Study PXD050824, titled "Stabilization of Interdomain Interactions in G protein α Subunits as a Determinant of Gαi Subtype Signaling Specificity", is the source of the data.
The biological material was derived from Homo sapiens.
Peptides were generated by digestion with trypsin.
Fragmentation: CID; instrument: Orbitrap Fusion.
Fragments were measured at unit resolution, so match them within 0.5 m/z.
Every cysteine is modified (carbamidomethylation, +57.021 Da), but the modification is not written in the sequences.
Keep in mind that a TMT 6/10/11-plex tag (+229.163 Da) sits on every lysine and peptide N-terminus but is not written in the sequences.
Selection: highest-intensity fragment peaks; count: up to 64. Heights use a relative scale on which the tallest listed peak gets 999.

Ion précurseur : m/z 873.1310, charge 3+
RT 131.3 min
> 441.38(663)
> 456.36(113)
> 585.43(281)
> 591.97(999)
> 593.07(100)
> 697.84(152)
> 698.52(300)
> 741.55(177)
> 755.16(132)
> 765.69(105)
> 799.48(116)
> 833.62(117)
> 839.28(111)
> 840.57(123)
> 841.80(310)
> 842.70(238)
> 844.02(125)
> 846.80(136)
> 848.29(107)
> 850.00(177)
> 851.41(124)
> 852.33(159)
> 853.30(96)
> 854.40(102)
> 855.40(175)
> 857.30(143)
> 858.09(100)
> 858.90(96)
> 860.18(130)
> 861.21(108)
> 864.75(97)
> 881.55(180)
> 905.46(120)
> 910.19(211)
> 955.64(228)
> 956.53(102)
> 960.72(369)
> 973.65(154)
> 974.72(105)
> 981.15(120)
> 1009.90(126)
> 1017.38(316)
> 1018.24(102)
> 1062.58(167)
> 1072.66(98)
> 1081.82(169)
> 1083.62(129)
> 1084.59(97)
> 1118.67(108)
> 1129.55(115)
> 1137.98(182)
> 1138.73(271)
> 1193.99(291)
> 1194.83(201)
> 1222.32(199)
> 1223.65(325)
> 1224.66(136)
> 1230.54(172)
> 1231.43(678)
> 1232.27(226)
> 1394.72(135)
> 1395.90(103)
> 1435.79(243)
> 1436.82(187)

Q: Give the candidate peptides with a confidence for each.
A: LLELTSSYSPDVSDYKEGR
Estimated probability: 99%

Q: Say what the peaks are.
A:
- 881.55: y5+
- 441.38: y5++
- 1083.62: y7+
- 591.97: y8++
- 1394.72: y10+
- 697.84: y10++
- 741.55: y11++
- 910.19: y14++
- 960.72: y15++
- 1017.38: y16++
- 1081.82: y17++
- 456.36: b2+
- 585.43: b3+
- 698.52: b4+
- 799.48: b5+
- 973.65: b7+
- 1223.65: b9+
- 1435.79: b11+
- 1193.99: b17++
- 1222.32: b18++
- 955.64: b7-H2O+
- 1118.67: b8-H2O+
- 956.53: b7-H2O+ 13C
- 974.72: b7+ 13C
- 1084.59: y7+ 13C
- 1224.66: b9+ 13C
- 1395.90: y10+ 13C
- 1436.82: b11+ 13C

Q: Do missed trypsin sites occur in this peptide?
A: 1 left uncut: after K16.

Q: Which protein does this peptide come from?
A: Coilin (COIL, P38432), residues 481 to 499.